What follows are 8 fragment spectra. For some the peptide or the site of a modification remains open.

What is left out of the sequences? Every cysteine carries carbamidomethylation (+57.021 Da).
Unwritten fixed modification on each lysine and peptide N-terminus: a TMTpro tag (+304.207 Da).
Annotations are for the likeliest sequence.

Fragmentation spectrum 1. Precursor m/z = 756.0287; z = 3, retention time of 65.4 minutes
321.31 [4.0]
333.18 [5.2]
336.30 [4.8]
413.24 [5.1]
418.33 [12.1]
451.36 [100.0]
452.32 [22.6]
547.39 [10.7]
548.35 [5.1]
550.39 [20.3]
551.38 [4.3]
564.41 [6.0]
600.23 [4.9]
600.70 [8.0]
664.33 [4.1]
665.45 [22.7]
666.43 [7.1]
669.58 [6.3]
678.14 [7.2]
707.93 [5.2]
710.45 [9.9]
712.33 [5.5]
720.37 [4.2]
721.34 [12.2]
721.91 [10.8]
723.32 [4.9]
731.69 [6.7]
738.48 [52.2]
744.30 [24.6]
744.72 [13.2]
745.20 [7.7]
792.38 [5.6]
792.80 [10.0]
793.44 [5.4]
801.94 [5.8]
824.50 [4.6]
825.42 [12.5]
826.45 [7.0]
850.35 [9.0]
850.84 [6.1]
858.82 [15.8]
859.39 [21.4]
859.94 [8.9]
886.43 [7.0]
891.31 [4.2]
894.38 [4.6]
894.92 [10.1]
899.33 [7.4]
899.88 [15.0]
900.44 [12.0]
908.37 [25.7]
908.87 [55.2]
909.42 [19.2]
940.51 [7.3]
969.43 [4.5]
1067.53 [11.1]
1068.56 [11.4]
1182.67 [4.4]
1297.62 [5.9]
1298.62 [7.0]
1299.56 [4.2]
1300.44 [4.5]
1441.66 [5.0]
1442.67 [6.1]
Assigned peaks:
  451.36 y1 +K
  550.39 y2 +V
  665.45 y3 +D
  825.42 y4 +C
  969.43 y6 +GS
  600.23 y8^2 +N(+0.98)D
  664.33 y9^2 +Q
  1442.67 y10 +D
  418.33 b1 +I
  547.39 b2 +E
  710.45 b3 +Y
  824.50 b4 +N
  1067.53 b6 +DQ
  1182.67 b7 +N(+0.98)
  1297.62 b8 +D
  1441.66 b10 +GS
  721.34 b10^2
  858.82 b12^2 +CD
  908.87 b13^2 +V
  712.33 b10-H2O^2
  792.38 b11-H2O^2
  899.88 b13-H2O^2 or b13-NH3^2
  452.32 y1 M+1
  548.35 b2 M+1
  551.38 y2 M+1
  666.43 y3 M+1
  826.45 y4 M+1
Ranking:
1. IEYNDQN(+0.98)DGSCDVK (highly likely, 85%)
2. IEYNDQ(+0.98)NDGSCDVK (less likely, 10%)
Same sequence; the site is what is uncertain.
Explained intensity: 52%
Backbone bonds with an ion: 12 of 13
Protein: Filamin-B (FLNB, O75369)

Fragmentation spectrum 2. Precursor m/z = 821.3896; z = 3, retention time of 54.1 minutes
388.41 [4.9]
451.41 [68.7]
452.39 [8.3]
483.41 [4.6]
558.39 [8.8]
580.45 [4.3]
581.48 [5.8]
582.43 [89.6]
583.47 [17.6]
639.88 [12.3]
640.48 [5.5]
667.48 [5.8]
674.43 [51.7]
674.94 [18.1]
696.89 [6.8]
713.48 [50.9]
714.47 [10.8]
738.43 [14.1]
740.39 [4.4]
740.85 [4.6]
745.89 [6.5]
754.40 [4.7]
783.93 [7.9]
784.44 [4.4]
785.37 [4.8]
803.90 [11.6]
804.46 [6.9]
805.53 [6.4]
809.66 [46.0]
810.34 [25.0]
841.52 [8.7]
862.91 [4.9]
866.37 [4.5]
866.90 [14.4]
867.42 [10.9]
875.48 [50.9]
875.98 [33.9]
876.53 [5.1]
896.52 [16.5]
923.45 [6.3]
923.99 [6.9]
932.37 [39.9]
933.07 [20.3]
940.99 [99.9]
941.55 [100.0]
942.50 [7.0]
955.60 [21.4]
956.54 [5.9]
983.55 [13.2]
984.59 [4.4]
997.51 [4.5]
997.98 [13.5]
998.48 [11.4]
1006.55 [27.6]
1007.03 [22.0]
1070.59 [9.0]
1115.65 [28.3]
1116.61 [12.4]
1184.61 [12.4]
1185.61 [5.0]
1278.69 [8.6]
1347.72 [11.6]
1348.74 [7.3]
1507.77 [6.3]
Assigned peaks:
  451.41 y1 +K
  582.43 y2 +M
  713.48 y3 +M
  841.52 y4 +Q
  955.60 y5 +N
  1115.65 y6 +C
  558.39 y6^2
  1278.69 y7 +Y
  639.88 y7^2
  696.89 y8^2 +N
  740.39 y9^2 +S
  783.93 y10^2 +S
  862.91 y12^2 +AS
  580.45 b3 +SST
  667.48 b4 +S
  738.43 b5 +A
  809.66 b6 +A
  896.52 b7 +S
  983.55 b8 +S
  1070.59 b9 +S
  1184.61 b10 +N
  1347.72 b11 +Y
  674.43 b11^2
  1507.77 b12 +C
  754.40 b12^2
  875.48 b14^2 +NQ
  940.99 b15^2 +M
  1006.55 b16^2 +M
  933.07 y14-H2O^2
  483.41 b8-H2O^2
  866.37 b14-H2O^2
  997.51 b16-H2O^2
  452.39 y1 M+1
  583.47 y2 M+1
  714.47 y3 M+1
  956.54 y5 M+1
  984.59 b8 M+1
  1116.61 y6 M+1
  1185.61 b10 M+1
  1348.74 b11 M+1
Ranking:
1. SSTSAASSSNYCNQMMK (almost certain, 99%)
Explained intensity: 68%
Backbone bonds with an ion: 14 of 16
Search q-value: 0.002
Protein: Ribonuclease pancreatic (RNASE1, P61823)

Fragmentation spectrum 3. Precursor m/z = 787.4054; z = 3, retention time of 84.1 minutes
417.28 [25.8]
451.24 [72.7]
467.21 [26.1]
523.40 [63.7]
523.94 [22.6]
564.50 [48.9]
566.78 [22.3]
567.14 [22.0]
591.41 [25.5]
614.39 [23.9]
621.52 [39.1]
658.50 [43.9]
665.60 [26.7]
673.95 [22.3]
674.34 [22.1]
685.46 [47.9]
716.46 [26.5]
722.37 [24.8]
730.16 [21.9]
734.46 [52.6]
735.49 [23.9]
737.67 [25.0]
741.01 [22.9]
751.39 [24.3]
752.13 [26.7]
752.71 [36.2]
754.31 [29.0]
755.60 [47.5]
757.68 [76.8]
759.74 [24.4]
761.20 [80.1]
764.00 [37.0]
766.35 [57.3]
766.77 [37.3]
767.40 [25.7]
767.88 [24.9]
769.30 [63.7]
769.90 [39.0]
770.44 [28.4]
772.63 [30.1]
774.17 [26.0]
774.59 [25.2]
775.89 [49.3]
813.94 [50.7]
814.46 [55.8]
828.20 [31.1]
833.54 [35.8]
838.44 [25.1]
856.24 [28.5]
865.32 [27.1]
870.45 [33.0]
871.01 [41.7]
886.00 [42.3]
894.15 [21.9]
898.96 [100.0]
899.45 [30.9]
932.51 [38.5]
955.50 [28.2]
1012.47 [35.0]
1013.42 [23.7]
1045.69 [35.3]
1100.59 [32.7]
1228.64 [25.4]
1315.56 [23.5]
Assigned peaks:
  865.32 y7
  1012.47 y8 +F
  1228.64 y10 +N(+0.98)T
  1315.56 y11 +S
  658.50 y11^2
  591.41 b3 +ATN
  833.54 b5 +IE
  932.51 b6 +V
  1045.69 b7 +L
  1013.42 y8 M+1
Ranking:
1. ATNIEVLSN(+0.98)TFQFTNEAR (about even, 60%)
2. ATNIEVLSNTFQ(+0.98)FTNEAR (less likely, 10%)
Same sequence; the site is what is uncertain.

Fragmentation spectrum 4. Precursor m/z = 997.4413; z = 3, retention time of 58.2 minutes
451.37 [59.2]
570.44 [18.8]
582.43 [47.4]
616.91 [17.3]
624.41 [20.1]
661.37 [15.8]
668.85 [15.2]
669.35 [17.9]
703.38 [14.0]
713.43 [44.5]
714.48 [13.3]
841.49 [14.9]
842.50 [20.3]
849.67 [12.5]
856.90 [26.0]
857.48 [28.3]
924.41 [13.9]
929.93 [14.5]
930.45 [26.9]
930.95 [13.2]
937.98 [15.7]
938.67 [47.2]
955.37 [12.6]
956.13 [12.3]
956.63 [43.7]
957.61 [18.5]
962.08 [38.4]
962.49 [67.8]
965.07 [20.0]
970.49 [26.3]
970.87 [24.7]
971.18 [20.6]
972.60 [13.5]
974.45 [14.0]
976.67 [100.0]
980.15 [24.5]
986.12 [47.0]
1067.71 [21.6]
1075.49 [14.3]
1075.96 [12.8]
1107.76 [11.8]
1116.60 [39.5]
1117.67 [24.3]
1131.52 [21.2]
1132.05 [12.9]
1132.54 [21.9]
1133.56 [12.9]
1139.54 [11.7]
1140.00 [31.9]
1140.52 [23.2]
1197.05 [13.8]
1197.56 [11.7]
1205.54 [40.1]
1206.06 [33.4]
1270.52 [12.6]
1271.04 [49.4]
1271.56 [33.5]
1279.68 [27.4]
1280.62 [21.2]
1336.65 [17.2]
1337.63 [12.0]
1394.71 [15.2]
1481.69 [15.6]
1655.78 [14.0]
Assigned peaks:
  451.37 y1 +K
  582.43 y2 +M
  713.43 y3 +M
  841.49 y4 +Q
  956.63 y5 +N(+0.98)
  1116.60 y6 +C
  1279.68 y7 +Y
  570.44 b2 +QH
  1336.65 b10
  668.85 b10^2
  937.98 b15^2
  1075.49 b17^2 +CN(+0.98)
  1139.54 b18^2 +Q
  703.38 b11-H2O^2
  1270.52 b20^2 or y20-H2O^2
  714.48 y3 M+1
  957.61 y5 M+1
  1117.67 y6 M+1
  1280.62 y7 M+1
  1337.63 b10 M+1
Ranking:
1. QHM(+15.99)DSSTSAASSSNYCN(+0.98)QMMK (highly likely, 85%)
2. QHM(+15.99)DSSTSAASSSN(+0.98)YCNQMMK (less likely, 5%)
Same sequence; the site is what is uncertain.
Explained intensity: 31%
Backbone bonds with an ion: 9 of 20
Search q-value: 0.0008
Protein: Ribonuclease pancreatic (RNASE1, P61823)

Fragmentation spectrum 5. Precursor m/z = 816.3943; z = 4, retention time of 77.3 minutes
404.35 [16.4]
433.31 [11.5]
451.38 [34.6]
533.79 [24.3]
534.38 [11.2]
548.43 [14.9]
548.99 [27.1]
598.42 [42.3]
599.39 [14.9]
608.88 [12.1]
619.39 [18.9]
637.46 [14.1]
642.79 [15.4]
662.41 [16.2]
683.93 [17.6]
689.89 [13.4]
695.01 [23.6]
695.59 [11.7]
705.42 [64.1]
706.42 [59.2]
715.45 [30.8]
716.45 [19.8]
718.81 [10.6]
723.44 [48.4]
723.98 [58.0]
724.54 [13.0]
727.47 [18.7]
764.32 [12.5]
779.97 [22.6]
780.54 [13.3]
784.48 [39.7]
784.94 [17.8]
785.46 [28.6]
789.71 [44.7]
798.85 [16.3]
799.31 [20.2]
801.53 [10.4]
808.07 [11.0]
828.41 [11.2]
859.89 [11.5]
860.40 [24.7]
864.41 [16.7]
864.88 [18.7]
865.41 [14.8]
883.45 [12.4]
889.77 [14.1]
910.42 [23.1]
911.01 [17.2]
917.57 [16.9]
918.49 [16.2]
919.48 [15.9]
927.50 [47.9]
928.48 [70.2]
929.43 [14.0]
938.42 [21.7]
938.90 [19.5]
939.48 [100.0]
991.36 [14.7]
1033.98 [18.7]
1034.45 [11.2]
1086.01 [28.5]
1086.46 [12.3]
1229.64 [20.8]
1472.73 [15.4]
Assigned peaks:
  451.38 y1 +K
  598.42 y2 +F
  727.47 y3 +E
  784.48 y4 +G
  608.88 y5^2 +K
  637.46 y6^2 +G
  695.01 y7^2 +N(+0.98)
  723.44 y8^2 +G
  779.97 y9^2 +L
  860.40 y10^2 +C
  910.42 y11^2 +T
  1033.98 y13^2 +SC
  689.89 y13^3
  433.31 b1 +Q
  619.39 b3 +GE
  715.45 b4-H2O
  705.42 a4
  599.39 y2 M+1
Ranking:
1. QGENGQM(+15.99)MSCTCLGN(+0.98)GKGEFK (highly likely, 85%)
Explained intensity: 32%
Backbone bonds with an ion: 14 of 20
Protein: Fibronectin (FN1, P02751)

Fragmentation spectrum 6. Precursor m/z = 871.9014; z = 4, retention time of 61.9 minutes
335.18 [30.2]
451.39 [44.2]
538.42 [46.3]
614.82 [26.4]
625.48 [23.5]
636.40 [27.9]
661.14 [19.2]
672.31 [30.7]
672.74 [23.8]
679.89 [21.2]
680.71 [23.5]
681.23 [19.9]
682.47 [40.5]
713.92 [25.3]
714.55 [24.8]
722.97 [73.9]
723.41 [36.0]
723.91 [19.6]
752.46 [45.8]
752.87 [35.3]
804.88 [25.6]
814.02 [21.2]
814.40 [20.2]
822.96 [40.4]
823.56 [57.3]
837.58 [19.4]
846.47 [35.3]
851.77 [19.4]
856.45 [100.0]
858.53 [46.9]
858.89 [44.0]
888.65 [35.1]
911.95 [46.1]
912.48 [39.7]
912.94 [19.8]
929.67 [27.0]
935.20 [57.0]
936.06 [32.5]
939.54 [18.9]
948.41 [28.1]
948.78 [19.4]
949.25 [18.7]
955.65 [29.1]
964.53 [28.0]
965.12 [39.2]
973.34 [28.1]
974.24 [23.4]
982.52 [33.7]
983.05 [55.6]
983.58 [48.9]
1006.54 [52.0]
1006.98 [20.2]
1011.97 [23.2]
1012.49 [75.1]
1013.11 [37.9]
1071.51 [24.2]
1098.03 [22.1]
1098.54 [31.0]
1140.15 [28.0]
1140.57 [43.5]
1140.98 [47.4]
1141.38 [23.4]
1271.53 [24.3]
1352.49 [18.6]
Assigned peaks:
  451.39 y1 +K
  538.42 y2 +S
  625.48 y3 +S
  682.47 y4 +G
  912.48 y6 +ET
  614.82 y8^2 +CR
  722.97 y10^2 +TD
  822.96 y12^2 +SI
  888.65 y13^2 +M
  982.52 y15^2 +ST
  1271.53 b8
  964.53 b14^2
  1071.51 b16^2 +IT
  814.02 y12-H2O^2
  846.47 b12-H2O^2
  911.95 b13-H2O^2
  955.65 b14-H2O^2
  1011.97 b15-H2O^2
Ranking:
1. N(+0.98)GQTNCYQSYSTMSITDCRETGSSK (more likely than not, 80%)
2. NGQTN(+0.98)CYQSYSTMSITDCRETGSSK (less likely, 10%)
Same sequence; the site is what is uncertain.
Protein: Ribonuclease pancreatic (RNASE1, P61823)

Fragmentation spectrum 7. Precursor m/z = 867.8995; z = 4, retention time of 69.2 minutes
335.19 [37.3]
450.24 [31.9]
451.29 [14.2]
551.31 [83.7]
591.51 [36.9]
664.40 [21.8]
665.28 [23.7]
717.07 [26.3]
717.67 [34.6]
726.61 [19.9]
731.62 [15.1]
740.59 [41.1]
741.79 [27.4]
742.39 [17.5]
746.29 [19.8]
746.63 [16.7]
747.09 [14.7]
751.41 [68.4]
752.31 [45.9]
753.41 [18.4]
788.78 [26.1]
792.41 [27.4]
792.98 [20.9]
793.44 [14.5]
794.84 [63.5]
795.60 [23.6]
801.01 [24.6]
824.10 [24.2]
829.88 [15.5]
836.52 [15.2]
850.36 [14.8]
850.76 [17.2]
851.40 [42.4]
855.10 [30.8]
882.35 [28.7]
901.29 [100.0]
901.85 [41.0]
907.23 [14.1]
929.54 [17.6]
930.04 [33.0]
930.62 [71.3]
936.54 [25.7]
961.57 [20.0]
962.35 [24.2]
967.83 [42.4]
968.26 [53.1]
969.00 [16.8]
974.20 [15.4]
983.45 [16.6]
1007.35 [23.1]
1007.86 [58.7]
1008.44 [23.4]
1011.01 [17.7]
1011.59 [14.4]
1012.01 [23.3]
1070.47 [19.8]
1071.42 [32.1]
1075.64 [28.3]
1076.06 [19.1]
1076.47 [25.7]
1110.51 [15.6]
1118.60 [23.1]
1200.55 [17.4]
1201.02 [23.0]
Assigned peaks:
  335.19 y2 +CR
  450.24 y3 +D
  551.31 y4 +T
  664.40 y5 +I
  751.41 y6 +S
  882.35 y7 +M
  983.45 y8 +T
  1070.47 y9 +S
  591.51 b5^2
Ranking:
1. NVACKN(+0.98)GQTNCYQSYSTMSITDCR via the M+1 peak (about even, 55%)
2. N(+0.98)VACKNGQTNCYQSYSTMSITDCR via the M+1 peak (less likely, 15%)
3. NVACKNGQTN(+0.98)CYQSYSTMSITDCR via the M+1 peak (less likely, 15%)

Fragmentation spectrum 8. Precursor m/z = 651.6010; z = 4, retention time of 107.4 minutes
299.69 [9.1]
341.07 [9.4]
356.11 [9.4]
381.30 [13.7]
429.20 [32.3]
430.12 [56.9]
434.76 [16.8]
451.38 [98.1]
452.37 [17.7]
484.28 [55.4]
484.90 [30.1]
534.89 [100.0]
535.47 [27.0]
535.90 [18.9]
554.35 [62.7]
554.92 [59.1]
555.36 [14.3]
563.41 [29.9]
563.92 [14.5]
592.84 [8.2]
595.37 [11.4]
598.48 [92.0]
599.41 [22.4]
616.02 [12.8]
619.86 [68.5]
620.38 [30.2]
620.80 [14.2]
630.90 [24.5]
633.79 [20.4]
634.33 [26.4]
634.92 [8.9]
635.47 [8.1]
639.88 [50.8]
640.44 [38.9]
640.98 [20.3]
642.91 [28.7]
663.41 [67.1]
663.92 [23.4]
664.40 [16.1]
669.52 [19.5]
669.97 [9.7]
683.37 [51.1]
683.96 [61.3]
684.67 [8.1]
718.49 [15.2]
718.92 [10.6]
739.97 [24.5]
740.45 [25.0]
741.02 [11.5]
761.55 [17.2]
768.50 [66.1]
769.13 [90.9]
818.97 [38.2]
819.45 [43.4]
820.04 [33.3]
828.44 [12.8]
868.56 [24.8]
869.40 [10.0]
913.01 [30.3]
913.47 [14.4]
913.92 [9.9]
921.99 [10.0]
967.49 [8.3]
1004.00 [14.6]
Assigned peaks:
  451.38 y1 +K
  598.48 y2 +F
  761.55 y3 +Y
  381.30 y3^2
  639.88 y8^2
  683.37 y9^2 +S
  739.97 y10^2 +L
  768.50 y11^2 +G
  819.45 y12^2 +T
  967.49 b6
  619.86 b9^2 +TGL
  663.41 b10^2 +S
  921.99 b15^2
  913.01 b15-H2O^2
  640.44 a3
  868.56 y13^2 or b5
  452.37 y1 M+1
  599.41 y2 M+1
Ranking:
1. N(+0.98)TFAEVTGLSPGVTYYFK (highly likely, 90%)
Explained intensity: 39%
Backbone bonds with an ion: 8 of 17
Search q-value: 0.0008
Protein: Fibronectin (FN1, P02751)

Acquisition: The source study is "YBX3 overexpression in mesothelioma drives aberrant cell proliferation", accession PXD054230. This sample is of Homo sapiens origin. OOPS (AGPC phase partition) interfaces and inputs solubilised in RapiGest, reduced, alkylated, trypsin digested, TMTpro labelled, high-pH reverse-phase fractionated; nano-LC C18 on Orbitrap Eclipse, DDA with TMT MS2/MS3. The sample: material: cultured cells; extract: OOPS interface (RNA-bound proteins); mixed conditions: mesothelioma patient-derived cell lines 7T, 8T, 13T and healthy primary control cells. Peptides were generated by digestion with trypsin. Which fragmentation method? CID. The fragment scans are low resolution (about ±0.5 m/z).